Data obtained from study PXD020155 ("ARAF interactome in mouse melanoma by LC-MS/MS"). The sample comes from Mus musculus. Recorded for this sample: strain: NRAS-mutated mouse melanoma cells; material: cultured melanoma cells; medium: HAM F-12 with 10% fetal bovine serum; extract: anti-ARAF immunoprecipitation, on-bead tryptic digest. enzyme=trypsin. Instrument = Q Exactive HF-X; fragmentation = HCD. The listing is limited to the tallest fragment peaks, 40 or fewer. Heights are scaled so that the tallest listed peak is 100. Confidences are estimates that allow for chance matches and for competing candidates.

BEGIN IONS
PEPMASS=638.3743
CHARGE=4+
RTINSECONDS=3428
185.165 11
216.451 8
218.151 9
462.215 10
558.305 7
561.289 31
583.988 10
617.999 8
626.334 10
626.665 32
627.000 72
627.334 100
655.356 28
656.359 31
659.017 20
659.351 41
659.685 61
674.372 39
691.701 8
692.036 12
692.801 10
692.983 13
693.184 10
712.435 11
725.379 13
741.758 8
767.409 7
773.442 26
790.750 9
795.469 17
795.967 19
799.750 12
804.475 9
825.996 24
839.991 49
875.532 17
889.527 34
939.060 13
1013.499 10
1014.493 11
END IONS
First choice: GYKPRPRQLLLTPSAVVIVEDAK
P(correct): 0.90
Modified residues: none
Monoisotopic mass: 2549.4693 Da
Matched intensity: 34%
Bond coverage: 8 of 22
Source protein: Unconventional myosin-Ic (Myo1c, Q9WTI7)
Position in protein: 932-954
Species: Mus musculus
Order not shown by the fragments: G1-T12, P13-S14, E20-D21, A22-K23
Peak annotations: 218.151 [y2]; 462.215 [y4]; 561.289 [y5]; 674.372 [y6]; 773.442 [y7]; 712.435 [b12++]; 804.475 [b14++]; 839.991 [b15++]; 889.527 [b16++]; 939.060 [b17++]; 656.359 [y6-H2O]; 795.469 [b14-H2O++]; 795.967 [b14-NH3++]